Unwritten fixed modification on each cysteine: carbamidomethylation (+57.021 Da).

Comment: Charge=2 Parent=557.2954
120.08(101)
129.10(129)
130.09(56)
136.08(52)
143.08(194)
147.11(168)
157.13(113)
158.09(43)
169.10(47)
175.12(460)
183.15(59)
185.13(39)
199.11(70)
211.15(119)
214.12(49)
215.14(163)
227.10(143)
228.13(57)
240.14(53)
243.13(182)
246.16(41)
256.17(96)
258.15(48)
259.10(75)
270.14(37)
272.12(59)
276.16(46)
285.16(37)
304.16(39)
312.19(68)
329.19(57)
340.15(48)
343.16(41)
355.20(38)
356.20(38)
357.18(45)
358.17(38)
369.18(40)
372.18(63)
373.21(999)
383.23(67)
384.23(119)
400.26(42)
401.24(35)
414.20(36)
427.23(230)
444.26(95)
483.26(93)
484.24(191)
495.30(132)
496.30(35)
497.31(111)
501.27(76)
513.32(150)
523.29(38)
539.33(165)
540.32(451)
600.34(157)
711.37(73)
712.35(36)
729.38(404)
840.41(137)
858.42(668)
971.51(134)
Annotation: y(1) (147.11) | y(2) (276.16) | y(3) (373.21) | y(4) (501.27) | y(5) (600.34) | y(6) (729.38) | y(7) (858.42) | y(8) (971.51) | b(2) (143.08) | b(3) (256.17) | y(1)-H2O (129.10) | y(1)-NH3 (130.09) | y(2)-H2O (258.15) | y(3)-H2O (355.20) | y(4)-H2O (483.26) | y(4)-NH3 (484.24) | y(6)-H2O (711.37) | y(6)-NH3 (712.35) | y(7)-H2O (840.41) | internal-AI-CO (157.13) | internal-AI (185.13) | internal-PE-CO (199.11) | internal-IE-CO (215.14) | internal-PE (227.10) | internal-VQ (228.13) | internal-IE (243.13) | internal-EE (259.10) | internal-EVQ (357.18) | internal-IEE (372.18)
Putative IDs: {"AAIEEVQPEK": "99%"}
Mods: none
Elemental formula: C48H80N12O18
Calculated monoisotopic mass: 1112.5714 Da
Explained intensity: 59%
Backbone bonds with an ion: 8 of 9
Stretches of unproven order: none

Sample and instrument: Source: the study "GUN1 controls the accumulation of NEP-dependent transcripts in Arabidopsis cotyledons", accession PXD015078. Sample source (organism): Arabidopsis thaliana. Experimental condition: strain: Col-0; genotype: wild type; material: seedlings (cotyledons); treatment: none (no lincomycin); time: 6 days after sowing; extract: soluble protein fraction. Digested with trypsin. The experiment used Q Exactive as its mass spectrometer.